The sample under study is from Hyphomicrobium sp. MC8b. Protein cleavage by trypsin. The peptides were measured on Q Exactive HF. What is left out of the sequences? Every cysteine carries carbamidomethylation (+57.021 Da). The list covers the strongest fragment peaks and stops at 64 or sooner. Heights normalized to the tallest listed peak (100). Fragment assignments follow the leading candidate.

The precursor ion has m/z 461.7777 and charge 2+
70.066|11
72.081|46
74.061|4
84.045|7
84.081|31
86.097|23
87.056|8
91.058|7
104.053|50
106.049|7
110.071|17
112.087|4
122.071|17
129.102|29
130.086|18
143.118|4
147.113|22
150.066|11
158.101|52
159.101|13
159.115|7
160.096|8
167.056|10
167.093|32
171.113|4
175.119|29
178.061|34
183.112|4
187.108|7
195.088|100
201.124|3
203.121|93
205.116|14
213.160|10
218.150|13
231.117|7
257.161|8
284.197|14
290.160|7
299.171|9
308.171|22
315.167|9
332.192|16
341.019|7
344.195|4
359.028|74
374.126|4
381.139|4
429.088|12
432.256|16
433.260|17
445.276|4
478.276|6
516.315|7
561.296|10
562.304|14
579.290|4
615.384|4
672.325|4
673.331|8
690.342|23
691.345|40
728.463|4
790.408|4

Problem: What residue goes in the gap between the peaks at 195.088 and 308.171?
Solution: The gap equals 113.083 and corresponds to leucine or isoleucine (L/I), which has a residue mass of 113.084.

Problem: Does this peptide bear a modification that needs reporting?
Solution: Nope.

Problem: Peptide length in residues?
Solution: 9 amino acid residues.

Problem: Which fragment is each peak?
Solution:
y1 +K 147.11
y2 +A 218.15
y3 +N 332.19
y4 +L 445.28
y5 +A 516.32
y6 +V 615.38
y7 +L 728.46
b2 +GH 195.09
b3 +L 308.17
b5 +VA 478.28
y1-H2O 129.10
y1-NH3 130.09
y2-NH3 201.12
y3-NH3 315.17
b3-H2O 290.16
a2 167.09
LVA internal 284.20
ALN internal 299.17
imm(V) 72.08
imm(K-NH3) 84.08
imm(L/I) 86.10
imm(N) 87.06
imm(H) 110.07

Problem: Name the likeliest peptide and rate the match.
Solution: GHLVALNAK (confidence 0.99)

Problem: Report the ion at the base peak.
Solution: The ion b2 accounts for m/z 195.088: the first 2 residues (GH), charge 1+.

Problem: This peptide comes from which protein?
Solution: Methanol dehydrogenase (Cytochrome) large subunit apoprotein (SAMN04488557_2193, A0A1I7NHC5, Hyphomicrobium facile), residues 163 to 171.

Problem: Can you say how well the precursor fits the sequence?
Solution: Since the calculated m/z is 461.7771, the error works out to +1.4 ppm.